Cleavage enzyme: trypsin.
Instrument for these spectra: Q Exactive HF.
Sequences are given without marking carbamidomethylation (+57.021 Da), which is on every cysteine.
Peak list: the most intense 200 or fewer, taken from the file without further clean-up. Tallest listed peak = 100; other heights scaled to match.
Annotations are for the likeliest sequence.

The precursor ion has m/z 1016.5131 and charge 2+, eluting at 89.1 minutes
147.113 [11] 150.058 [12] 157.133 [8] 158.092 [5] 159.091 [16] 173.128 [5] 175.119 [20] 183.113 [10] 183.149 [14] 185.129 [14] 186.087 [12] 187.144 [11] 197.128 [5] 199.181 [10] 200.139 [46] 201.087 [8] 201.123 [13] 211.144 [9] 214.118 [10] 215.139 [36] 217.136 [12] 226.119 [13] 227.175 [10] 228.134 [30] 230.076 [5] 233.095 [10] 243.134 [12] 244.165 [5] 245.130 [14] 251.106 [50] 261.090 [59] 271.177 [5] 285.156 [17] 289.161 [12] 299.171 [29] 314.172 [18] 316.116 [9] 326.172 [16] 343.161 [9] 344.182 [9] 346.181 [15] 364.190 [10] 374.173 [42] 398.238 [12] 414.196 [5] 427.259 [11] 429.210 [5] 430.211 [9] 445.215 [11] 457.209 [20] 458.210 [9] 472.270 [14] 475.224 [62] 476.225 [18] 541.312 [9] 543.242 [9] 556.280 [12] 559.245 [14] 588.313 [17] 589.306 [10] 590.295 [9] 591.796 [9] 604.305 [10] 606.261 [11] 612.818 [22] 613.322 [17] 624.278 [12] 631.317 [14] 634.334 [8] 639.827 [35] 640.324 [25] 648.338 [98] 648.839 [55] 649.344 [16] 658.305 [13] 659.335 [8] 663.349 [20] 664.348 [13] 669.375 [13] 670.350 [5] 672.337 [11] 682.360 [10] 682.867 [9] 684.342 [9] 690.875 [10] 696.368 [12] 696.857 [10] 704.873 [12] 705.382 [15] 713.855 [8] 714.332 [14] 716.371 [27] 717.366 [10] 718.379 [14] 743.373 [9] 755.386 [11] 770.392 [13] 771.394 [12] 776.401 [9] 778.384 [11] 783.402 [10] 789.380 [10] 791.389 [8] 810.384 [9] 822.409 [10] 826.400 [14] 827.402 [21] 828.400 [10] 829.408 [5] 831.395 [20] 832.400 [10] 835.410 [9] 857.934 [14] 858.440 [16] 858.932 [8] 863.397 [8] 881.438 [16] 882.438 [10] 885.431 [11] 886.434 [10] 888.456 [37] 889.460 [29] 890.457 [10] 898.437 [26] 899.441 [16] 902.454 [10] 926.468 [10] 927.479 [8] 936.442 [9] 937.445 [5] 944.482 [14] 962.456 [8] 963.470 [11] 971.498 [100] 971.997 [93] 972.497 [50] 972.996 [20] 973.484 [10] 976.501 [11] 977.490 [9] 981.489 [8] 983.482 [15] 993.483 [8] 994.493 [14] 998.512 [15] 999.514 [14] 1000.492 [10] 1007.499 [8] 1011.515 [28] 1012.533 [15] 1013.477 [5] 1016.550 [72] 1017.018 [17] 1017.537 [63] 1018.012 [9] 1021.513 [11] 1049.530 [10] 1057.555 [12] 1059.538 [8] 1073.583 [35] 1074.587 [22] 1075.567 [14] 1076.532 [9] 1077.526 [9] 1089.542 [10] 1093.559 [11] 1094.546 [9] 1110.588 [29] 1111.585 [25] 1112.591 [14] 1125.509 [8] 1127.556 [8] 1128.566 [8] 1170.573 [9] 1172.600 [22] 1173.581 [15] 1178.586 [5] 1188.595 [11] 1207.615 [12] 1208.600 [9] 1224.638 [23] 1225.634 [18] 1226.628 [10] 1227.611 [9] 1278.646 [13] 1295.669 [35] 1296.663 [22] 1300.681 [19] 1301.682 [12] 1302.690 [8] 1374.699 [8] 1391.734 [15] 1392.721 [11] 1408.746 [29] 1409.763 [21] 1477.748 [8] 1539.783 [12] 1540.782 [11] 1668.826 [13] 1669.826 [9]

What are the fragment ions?
y1 +M: 150.058
y2 +T: 251.106
y3 +L: 364.190
y5 +ME: 624.278
y9: 1021.513
b2 +AL: 185.129
b4 +KN: 427.259
b5 +N: 541.312
b6 +Q: 669.375
b7 +N: 783.402
b8 +D: 898.437
b9 +I: 1011.515
b10 +V: 1110.588
b11 +N: 1224.638
b11++: 612.818
b12 +A: 1295.669
b12++: 648.338
b13 +I: 1408.746
b13++: 704.873
b14 +M: 1539.783
b14++: 770.392
b15 +E: 1668.826
y2-H2O: 233.095
y3-H2O: 346.181
y4-H2O: 475.224
y5-H2O: 606.261
b9-NH3: 994.493
b10-NH3: 1093.559
b11-NH3: 1207.615
b11-NH3++: 604.305
b12-NH3: 1278.646
b12-NH3++: 639.827
b13-NH3: 1391.734
b13-NH3++: 696.368
b15-NH3++: 826.400
a2: 157.133
precursor-H2O++: 1007.499
int. VNA: 285.156
int. NAI: 299.171
int. ELT-H2O: 326.172
int. NDI: 343.161
int. ELT: 344.182
int. IME: 374.173
int. IVNA: 398.238
int. NAIM: 430.211
y4-H2O isotope: 476.225
b11++ isotope: 613.322
b12-NH3++ isotope: 640.324
b12++ isotope: 648.839
b12++ 2nd isotope: 649.344
b8 isotope: 899.441
b10 isotope: 1111.585
b10 2nd isotope: 1112.591
b11 isotope: 1225.634
b11 2nd isotope: 1226.628
b12 isotope: 1296.663
b14 isotope: 1540.782
b15 isotope: 1669.826

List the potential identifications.
ALKNNQNDIVNAIMELTM (very strong, 99%)

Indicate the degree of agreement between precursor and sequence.
Theory gives m/z 1016.5137; the error is then -0.6 ppm.